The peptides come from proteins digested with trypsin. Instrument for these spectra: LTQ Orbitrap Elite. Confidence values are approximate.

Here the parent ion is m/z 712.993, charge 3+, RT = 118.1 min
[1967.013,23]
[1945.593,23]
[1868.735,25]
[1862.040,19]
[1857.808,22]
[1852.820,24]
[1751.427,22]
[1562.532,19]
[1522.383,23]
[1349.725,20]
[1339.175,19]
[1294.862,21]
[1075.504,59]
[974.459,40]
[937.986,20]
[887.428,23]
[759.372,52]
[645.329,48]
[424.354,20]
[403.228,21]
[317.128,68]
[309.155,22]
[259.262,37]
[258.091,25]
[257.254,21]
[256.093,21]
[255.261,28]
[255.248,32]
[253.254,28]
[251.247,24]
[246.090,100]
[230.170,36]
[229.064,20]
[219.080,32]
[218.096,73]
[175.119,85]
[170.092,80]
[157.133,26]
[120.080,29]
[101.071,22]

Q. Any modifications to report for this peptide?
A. None to report.

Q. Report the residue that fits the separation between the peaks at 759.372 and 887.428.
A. The residue mass of glutamine (Q) is 128.059, which matches the gap of 128.056.

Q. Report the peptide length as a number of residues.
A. 19 residues long.

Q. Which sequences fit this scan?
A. NMAIDMGSEITSQNNQLDR
Reliability: secure, 99%

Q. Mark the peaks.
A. 175.119 y1 | 403.228 y3 | 645.329 y5 | 759.372 y6 | 887.428 y7 | 974.459 y8 | 1075.504 y9 | 246.090 b2 | 317.128 b3 | 229.064 b2-NH3 | 218.096 a2 | 101.071 immonium Q

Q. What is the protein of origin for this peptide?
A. Synaptosomal-associated protein (MGAL_10B074898, A0A8B6G963), residues 176 to 194.